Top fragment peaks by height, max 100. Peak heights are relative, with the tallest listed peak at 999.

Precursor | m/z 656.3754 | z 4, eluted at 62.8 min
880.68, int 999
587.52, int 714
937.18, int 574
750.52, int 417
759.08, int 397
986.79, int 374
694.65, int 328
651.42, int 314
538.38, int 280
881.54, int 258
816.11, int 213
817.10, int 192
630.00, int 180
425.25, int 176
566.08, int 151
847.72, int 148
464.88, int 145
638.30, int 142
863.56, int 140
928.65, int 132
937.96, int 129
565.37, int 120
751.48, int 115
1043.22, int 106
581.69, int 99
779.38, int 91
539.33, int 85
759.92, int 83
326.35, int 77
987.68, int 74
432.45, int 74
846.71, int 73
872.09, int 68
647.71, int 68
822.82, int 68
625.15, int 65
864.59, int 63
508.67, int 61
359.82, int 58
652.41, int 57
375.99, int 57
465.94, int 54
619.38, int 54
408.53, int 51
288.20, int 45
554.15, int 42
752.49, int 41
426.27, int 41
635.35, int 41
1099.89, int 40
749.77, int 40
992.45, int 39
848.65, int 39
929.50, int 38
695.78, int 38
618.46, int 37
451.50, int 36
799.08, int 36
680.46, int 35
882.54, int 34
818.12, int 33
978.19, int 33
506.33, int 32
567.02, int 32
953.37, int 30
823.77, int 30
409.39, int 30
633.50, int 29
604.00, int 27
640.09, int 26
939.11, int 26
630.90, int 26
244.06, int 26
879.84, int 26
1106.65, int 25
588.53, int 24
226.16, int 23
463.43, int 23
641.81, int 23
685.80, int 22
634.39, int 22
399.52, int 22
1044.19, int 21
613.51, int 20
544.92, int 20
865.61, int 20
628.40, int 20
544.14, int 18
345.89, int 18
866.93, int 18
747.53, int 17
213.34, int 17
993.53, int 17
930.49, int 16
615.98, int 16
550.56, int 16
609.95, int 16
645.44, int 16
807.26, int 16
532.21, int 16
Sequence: [TMT6plex]-MK[TMT6plex]PISDQEENELVILHLR
How sure: near certain, 99%
Mods: a TMT 6/10/11-plex tag on the N-terminus and a TMT 6/10/11-plex tag on K2
Precursor error: +4.1 ppm
Cleavages seen: 10 of 17
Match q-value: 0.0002
Protein match: TBC1 domain family member 4 (Tbc1d4, Q8BYJ6)
Position in protein: 509-526
Observed mass: 2621.472 Da
Matched peaks: y2 (288.20) | y3 (425.25) | y3 isotope (426.27) | b4++ (464.88) | y4 (538.38) | y4 isotope (539.33) | b6++ or y14+++ (566.08) | y10++ (618.46) | y5 (651.42) | y5 isotope (652.41) | b8++ (694.65) | y6 (750.52) | y6 isotope (751.48) | b9++ (759.08) | b16+++ (779.38) | b10++ (816.11) | y14++ (847.72) | y7 (863.56) | y7 isotope (864.59) | b11++ (880.68) | b4 (928.65) | b4 isotope (929.50) | b12++ (937.18) | b13++ (986.79) | b14++ (1043.22) | y9 (1106.65)

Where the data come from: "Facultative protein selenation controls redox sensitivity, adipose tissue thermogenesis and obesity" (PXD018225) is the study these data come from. Organism(s): Mus musculus. The digestion used trypsin. MS instrument: LTQ Orbitrap Velos | fragmentation: CID. Low-resolution MS/MS; allow 0.5 m/z on fragment masses.